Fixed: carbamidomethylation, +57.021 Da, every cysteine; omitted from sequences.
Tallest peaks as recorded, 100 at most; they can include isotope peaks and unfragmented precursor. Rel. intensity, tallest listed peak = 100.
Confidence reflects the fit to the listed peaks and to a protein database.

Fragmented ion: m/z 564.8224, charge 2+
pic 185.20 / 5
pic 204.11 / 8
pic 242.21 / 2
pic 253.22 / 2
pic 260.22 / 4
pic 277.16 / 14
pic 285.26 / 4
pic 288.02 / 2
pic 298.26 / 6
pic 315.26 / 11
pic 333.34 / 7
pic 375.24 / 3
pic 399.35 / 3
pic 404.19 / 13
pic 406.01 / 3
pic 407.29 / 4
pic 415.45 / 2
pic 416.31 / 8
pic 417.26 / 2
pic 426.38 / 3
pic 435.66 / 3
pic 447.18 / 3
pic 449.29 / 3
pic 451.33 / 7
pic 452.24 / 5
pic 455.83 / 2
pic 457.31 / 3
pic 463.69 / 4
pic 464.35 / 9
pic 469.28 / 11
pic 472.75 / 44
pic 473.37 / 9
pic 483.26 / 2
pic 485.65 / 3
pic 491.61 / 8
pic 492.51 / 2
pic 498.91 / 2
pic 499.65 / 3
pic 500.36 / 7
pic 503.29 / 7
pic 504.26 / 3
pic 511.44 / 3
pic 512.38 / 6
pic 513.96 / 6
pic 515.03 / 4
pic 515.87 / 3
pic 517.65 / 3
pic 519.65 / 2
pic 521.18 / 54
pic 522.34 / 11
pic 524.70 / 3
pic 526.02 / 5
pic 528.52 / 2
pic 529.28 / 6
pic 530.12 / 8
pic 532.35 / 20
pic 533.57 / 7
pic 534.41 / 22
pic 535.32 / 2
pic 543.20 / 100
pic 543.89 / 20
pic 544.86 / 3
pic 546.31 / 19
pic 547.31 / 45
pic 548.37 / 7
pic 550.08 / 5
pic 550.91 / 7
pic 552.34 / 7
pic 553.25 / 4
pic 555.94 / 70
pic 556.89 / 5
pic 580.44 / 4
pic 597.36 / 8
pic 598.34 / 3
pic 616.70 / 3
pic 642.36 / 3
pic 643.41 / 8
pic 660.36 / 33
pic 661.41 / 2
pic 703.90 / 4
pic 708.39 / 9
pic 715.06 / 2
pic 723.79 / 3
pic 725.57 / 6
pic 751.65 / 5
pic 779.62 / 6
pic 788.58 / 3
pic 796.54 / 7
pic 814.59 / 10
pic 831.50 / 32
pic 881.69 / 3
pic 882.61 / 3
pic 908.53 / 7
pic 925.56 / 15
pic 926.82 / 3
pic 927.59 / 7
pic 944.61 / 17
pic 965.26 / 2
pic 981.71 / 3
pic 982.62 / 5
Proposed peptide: ALIK[Carbamyl]QQAEGK
Reliability: high, 90%
Formula: C48H85N15O16
Monoisotopic mass: 1127.6299 Da
Explained intensity: 38%
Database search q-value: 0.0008
Species: Bacillus subtilis
Precursor neutral mass: 1127.630 Da
Assignments:
- 204.11: y2
- 404.19: y4
- 532.35: y5
- 660.36: y6
- 831.50: y7
- 944.61: y8
- 472.75: y8 2+
- 185.20: b2
- 298.26: b3
- 469.28: b4
- 597.36: b5
- 796.54: b7
- 925.56: b8
- 982.62: b9
- 315.26: y3-H2O
- 642.36: y6-H2O
- 643.41: y6-NH3
- 451.33: b4-H2O
- 580.44: b5-NH3
- 708.39: b6-NH3
- 908.53: b8-NH3
- 555.94: precursor-H2O 2+
- 598.34: b5 13C
- 661.41: y6 13C

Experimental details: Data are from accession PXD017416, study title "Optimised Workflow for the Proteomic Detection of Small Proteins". The sample material stems from Bacillus subtilis subsp. subtilis str. 168. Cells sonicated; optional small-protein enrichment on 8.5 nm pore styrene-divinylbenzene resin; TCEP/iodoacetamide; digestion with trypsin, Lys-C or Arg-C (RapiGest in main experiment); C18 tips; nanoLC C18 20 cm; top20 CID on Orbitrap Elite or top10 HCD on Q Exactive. Sample conditions: strain: 168 trp+; material: cells; extract: Lys-C digest; method: LTQ Orbitrap Elite, CID. Enzymatic digestion was performed using trypsin. The fragmentation method was CID. Fragment m/z values are accurate only to about 0.5.